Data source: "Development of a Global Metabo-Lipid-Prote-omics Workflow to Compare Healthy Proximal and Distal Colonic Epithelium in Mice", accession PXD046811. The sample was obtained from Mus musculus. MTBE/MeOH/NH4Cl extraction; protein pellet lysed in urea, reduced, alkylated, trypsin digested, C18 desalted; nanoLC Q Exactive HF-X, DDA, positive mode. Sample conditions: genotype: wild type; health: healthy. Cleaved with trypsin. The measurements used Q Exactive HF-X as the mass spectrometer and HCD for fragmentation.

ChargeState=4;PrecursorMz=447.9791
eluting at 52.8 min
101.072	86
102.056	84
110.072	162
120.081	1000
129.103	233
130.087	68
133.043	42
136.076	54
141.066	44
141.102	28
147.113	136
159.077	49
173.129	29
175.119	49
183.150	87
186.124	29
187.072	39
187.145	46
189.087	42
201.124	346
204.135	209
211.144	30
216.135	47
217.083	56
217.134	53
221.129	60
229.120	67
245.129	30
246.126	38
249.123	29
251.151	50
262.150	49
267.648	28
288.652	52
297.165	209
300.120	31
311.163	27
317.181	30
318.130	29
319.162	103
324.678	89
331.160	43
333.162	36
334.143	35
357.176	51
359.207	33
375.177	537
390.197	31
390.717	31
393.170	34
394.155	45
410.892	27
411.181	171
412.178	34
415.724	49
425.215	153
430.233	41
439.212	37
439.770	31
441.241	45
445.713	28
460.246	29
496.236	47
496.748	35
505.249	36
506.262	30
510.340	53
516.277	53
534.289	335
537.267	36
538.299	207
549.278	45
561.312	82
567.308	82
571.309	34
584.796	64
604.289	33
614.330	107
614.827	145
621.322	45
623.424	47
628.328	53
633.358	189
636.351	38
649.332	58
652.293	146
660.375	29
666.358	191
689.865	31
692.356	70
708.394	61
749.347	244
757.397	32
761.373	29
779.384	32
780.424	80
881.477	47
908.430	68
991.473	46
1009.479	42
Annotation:
| m/z | ion |
|---|---|
| 147.11 | y(1) +K |
| 204.14 | y(2) +G |
| 319.16 | y(3) +D |
| 534.29 | y(5) +SK |
| 267.65 | y(5)^2 |
| 633.36 | y(6) +V |
| 317.18 | y(6)^2 |
| 780.42 | y(7) +F |
| 390.72 | y(7)^2 |
| 881.48 | y(8) +T |
| 441.24 | y(8)^2 |
| 549.28 | y(10)^2 +SE |
| 584.80 | y(11)^2 +A |
| 689.87 | y(13)^2 +PL |
| 460.25 | y(13)^3 |
| 411.18 | b(3) +C[Carbamidomethyl]LH |
| 621.32 | b(5) +PL |
| 311.16 | b(5)^2 |
| 692.36 | b(6) +A |
| 779.38 | b(7) +S |
| 390.20 | b(7)^2 |
| 908.43 | b(8) +E |
| 1009.48 | b(9) +T |
| 129.10 | y(1)-H2O |
| 130.09 | y(1)-NH3 |
| 186.12 | y(2)-H2O |
| 430.23 | y(4)-NH3 |
| 516.28 | y(5)-H2O |
| 393.17 | b(3)-H2O |
| 761.37 | b(7)-H2O |
| 445.71 | b(8)-H2O^2 |
| 991.47 | b(9)-H2O |
| 496.24 | b(9)-H2O^2 |
| 133.04 | a(1) |
| 246.13 | a(2) |
| 141.07 | internal-AS-H2O |
| 159.08 | internal-AS |
| 183.15 | internal-PL-CO |
| 189.09 | internal-SE-CO |
| 211.14 | internal-PL |
| 216.14 | internal-SK |
| 217.08 | internal-SE |
| 221.13 | internal-TF-CO |
| 249.12 | internal-TF |
| 251.15 | internal-LH |
| 300.12 | internal-SET-H2O |
| 318.13 | internal-SET |
| 331.16 | internal-SKD |
| 102.06 | imm(E) |
| 110.07 | imm(H) |
| 120.08 | imm(F) |
Best hit: C[Carbamidomethyl]LHPLASETFVSKDGK (very strong)
Modified residues: carbamidomethylation on C1
Theoretical neutral mass: 1787.8876 Da
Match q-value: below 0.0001
Protein: Four and a half LIM domains protein 1 (Fhl1, P97447)
Organism: Mus musculus
Measured neutral mass: 1787.887 Da
Residues the ladder does not order: C1-H3, P4-L5, S12-K13